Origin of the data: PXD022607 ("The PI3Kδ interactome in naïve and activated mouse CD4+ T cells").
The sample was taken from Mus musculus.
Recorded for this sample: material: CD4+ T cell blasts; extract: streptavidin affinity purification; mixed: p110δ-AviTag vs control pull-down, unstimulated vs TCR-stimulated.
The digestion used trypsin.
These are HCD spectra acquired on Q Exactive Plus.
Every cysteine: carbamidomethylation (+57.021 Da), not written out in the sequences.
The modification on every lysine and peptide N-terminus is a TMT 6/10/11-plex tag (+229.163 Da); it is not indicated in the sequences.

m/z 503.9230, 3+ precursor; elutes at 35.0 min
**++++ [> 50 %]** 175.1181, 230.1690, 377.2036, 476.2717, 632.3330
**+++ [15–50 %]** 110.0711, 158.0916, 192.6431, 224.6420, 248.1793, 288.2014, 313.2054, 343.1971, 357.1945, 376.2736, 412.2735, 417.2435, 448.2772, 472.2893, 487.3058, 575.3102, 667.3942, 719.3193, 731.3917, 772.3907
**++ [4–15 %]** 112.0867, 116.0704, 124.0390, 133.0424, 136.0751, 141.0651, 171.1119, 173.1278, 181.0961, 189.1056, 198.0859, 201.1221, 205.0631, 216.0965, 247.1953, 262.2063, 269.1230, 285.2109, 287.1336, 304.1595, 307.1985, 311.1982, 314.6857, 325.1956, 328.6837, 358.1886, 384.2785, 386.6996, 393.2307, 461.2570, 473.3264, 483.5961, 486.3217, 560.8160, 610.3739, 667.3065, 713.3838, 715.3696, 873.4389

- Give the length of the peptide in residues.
  Peptide length = 12 residues.

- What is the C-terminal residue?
  Arginine [R].

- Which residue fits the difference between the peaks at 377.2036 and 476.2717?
  The gap equals 99.0681 and corresponds to valine (V), which has a residue mass of 99.0684.

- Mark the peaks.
  imm R-NH3 at 112.0867; y1-NH3 at 158.0916; y1 at 175.1181; internal GAS-H2O at 198.0859; internal GAS at 216.0965; cleaved tag at 230.1690; y2-NH3 at 287.1336; y2 at 304.1595; b1 at 377.2036; b2-CH4SO at 412.2735; y3 at 417.2435; a2 at 448.2772; b2 at 476.2717; y5 at 575.3102; b4-CH4SO at 610.3739; y6 at 632.3330; b5-CH4SO at 667.3942; b5-H2O at 713.3838; y7-CH4SO at 715.3696; b5 at 731.3917; y8-CH4SO at 772.3907; y9-CH4SO at 873.4389

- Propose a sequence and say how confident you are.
  - M(ox)VPTGM(ox)GASLER (near certain, 99%)